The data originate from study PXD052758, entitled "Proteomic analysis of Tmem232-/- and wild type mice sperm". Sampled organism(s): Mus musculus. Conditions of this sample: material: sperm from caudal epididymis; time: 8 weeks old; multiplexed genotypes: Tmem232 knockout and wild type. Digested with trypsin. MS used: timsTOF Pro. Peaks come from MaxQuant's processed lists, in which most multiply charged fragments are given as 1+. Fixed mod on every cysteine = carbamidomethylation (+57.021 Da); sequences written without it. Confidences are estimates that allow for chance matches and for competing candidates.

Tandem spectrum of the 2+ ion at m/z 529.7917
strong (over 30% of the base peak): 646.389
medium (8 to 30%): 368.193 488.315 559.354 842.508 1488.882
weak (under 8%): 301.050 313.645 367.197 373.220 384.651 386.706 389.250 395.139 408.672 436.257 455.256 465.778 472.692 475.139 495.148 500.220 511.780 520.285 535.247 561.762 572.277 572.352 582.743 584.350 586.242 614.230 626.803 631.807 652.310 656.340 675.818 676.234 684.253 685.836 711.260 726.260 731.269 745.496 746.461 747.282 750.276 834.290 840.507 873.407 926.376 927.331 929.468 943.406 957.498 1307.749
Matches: {"ESPVSAVITR": "very strong, 99%"}
Modified residues: none | Calculated monoisotopic mass: 1057.5768 Da | Intensity explained: 44% | Bond coverage: 5 of 9 | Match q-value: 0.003 | Source protein: CUB and zona pellucida-like domain-containing protein 1 (Cuzd1, P70412) | Protein positions: 346-355 | Species: Mus musculus | Neutral mass: 1057.569 Da | Residues whose order the peaks leave open: E1-S2, P3-V4, I8-R10
What each peak is: 389.250 = y3 | 488.315 = y4 | 559.354 = y5 | 646.389 = y6 | 842.508 = y8